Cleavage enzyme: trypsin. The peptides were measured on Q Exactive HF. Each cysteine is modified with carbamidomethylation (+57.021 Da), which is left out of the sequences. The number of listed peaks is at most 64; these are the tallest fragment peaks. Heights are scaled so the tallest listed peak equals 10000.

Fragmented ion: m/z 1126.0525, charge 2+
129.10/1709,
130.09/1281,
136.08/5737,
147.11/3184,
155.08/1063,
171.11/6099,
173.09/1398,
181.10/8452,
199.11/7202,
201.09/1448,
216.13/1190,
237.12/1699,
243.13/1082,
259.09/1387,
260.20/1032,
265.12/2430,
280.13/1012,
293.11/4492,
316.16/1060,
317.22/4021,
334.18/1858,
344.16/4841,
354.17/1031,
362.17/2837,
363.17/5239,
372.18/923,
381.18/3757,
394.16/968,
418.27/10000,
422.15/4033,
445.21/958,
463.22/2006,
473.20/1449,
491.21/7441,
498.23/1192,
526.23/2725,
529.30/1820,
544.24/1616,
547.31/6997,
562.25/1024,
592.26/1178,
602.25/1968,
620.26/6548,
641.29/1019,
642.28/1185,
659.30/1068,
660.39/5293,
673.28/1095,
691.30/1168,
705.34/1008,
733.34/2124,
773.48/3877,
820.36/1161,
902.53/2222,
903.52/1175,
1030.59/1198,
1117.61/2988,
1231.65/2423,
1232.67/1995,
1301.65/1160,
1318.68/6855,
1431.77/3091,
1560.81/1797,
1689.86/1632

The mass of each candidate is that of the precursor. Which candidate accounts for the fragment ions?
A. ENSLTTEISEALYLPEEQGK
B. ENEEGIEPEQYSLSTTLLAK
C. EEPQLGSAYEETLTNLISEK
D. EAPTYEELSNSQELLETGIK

Chosen: D (EAPTYEELSNSQELLETGIK). The counts of b and y ions that match are 1 for A, 1 for B, 2 for C and 17 for D.

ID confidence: 99%
Ion assignments: 147.11 -> y1, 260.20 -> y2, 317.22 -> y3, 418.27 -> y4, 547.31 -> y5, 660.39 -> y6, 773.48 -> y7, 1030.59 -> y9, 1117.61 -> y10, 1231.65 -> y11, 1318.68 -> y12, 1431.77 -> y13, 1560.81 -> y14, 1689.86 -> y15, 201.09 -> b2, 562.25 -> b5, 691.30 -> b6, 129.10 -> y1-H2O, 130.09 -> y1-NH3, 529.30 -> y5-H2O, 1301.65 -> y12-NH3, 280.13 -> b3-H2O, 381.18 -> b4-H2O, 544.24 -> b5-H2O, 673.28 -> b6-H2O, 173.09 -> a2, 171.11 -> int GI, 181.10 -> int PT-H2O, 199.11 -> int PT, 237.12 -> int TY-CO, 243.13 -> int EL, 259.09 -> int EE, 265.12 -> int TY, 293.11 -> int YE, 344.16 -> int PTY-H2O, 354.17 -> int EEL-H2O, 362.17 -> int PTY, 372.18 -> int EEL, 394.16 -> int TYE, 422.15 -> int YEE, 491.21 -> int PTYE, 620.26 -> int PTYEE, 733.34 -> int PTYEEL, 136.08 -> imm Y